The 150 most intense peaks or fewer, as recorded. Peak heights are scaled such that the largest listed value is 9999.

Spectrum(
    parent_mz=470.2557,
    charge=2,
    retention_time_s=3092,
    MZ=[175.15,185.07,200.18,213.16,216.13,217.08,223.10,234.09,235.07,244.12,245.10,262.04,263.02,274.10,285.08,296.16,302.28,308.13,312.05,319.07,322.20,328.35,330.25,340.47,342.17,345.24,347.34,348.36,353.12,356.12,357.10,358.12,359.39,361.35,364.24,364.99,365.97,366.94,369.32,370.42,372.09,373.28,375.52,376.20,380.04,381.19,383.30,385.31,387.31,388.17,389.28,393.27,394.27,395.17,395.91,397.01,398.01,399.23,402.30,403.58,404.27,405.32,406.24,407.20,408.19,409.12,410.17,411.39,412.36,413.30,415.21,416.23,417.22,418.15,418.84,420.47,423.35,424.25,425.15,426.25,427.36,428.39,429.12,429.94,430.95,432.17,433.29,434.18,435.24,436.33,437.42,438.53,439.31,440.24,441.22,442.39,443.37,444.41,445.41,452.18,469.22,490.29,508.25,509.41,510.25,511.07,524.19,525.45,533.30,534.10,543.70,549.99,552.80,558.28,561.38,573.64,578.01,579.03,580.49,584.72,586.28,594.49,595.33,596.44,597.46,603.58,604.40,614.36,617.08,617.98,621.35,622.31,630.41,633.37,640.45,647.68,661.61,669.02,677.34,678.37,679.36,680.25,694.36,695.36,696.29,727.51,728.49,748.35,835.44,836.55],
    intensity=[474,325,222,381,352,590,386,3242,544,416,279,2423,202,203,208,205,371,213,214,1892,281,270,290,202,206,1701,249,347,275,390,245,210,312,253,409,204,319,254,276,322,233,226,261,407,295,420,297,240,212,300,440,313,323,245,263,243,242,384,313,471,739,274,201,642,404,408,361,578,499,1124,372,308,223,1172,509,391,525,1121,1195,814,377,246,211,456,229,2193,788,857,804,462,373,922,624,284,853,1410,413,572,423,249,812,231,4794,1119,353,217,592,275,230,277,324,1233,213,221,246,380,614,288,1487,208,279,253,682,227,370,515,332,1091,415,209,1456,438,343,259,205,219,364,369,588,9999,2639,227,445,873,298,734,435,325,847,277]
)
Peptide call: NFGLYGLR [almost certain, 99%]
Mods: none
Chemical formula: C44H66N12O11
Calculated mass: 938.4974 Da
Bonds covered: 6 of 7
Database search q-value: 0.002
Protein match: aspartate transaminase (TCDM_00869, V5BVY2)
Residues: 268-275
Organism: Trypanosoma cruzi
Neutral mass: 938.497 Da
Ions assigned: 175.15 y1+, 345.24 y3+, 508.25 y4+, 621.35 y5+, 678.37 y6+, 413.30 y7++, 262.04 b2+, 319.07 b3+, 432.17 b4+, 595.33 b5+, 244.12 b2-H2O+, 415.21 b4-NH3+, 748.35 b7-NH3+, 234.09 a2+, 433.29 b4+ isotope, 509.41 y4+ isotope, 596.44 b5+ isotope, 622.31 y5+ isotope, 679.36 y6+ isotope

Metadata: Origin (species): Trypanosoma cruzi Dm28c. Experimental condition: strain: Dm28c; treatment: pull-down bait TcSub2. Digestion of the proteins employed trypsin. Instrument = LTQ Orbitrap XL ETD. Fragment masses are of low resolution, good to about 0.5 m/z.